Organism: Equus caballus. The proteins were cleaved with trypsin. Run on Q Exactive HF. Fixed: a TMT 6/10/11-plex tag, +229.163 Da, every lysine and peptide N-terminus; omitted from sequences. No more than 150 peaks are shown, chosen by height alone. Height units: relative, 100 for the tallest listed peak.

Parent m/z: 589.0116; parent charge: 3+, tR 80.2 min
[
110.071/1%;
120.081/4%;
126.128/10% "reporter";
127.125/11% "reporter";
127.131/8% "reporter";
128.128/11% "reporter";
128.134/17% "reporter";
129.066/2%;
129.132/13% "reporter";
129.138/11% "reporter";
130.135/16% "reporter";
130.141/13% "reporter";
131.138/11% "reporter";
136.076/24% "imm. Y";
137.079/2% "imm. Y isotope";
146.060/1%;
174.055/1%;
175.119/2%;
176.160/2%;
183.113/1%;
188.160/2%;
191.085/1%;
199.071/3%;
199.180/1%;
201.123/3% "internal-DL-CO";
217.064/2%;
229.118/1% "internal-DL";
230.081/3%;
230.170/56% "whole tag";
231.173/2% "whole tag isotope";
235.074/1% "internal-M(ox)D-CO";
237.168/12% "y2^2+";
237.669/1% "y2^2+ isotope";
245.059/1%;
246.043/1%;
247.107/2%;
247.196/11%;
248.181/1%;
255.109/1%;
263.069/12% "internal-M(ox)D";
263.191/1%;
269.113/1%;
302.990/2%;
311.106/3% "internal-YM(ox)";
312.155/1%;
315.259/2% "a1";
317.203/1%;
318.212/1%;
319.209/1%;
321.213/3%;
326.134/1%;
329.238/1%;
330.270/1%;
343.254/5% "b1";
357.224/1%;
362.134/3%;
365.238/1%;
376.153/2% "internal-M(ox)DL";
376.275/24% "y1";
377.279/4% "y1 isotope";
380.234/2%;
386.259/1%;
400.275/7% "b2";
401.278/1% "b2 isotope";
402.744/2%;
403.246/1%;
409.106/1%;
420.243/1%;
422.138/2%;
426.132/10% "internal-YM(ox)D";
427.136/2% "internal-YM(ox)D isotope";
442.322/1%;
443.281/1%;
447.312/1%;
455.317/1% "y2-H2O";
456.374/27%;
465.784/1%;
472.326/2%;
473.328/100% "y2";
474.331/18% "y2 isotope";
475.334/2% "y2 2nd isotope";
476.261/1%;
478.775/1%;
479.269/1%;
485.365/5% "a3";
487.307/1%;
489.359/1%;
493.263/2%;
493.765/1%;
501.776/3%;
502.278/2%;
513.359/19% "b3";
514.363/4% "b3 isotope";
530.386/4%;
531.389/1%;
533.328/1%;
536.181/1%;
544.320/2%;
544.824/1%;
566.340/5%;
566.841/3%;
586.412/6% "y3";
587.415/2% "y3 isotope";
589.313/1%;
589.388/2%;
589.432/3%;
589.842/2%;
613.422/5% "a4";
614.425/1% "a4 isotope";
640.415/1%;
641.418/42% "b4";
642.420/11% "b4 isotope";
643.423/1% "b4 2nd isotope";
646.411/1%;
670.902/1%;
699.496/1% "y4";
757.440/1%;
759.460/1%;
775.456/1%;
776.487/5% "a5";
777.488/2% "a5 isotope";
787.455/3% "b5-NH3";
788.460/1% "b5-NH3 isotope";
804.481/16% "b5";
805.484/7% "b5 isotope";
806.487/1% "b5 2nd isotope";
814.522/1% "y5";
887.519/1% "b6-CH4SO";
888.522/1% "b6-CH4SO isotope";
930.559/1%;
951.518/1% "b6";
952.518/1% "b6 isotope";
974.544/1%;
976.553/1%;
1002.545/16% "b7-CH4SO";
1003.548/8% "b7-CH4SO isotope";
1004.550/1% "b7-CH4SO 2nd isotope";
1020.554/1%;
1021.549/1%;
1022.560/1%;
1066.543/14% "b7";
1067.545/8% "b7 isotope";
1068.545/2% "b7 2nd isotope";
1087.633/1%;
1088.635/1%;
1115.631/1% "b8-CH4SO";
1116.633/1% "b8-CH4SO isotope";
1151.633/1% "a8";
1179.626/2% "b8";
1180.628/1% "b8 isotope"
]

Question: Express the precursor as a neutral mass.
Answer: It comes to 1764.013 Da, via (m/z − 1.00728) × 3.

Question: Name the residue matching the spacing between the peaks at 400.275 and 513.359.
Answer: The match is leucine or isoleucine (L/I): gap 113.084, residue mass 113.084.

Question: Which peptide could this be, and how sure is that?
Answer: LGLQYM(ox)DLIPK
Assignment confidence: 0.99
Alternative assignments: none found

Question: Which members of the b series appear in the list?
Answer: b1, b2, b3, b4, b5, b6, b7 and b8.

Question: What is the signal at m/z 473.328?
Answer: The annotation at m/z 473.328 is y2, which stands for the last 2 residues (PK), charge 1+.

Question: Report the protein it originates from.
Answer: LIM and cysteine-rich domains protein 1 (LMCD1, A0A9L0SPP5), residues 152 to 162.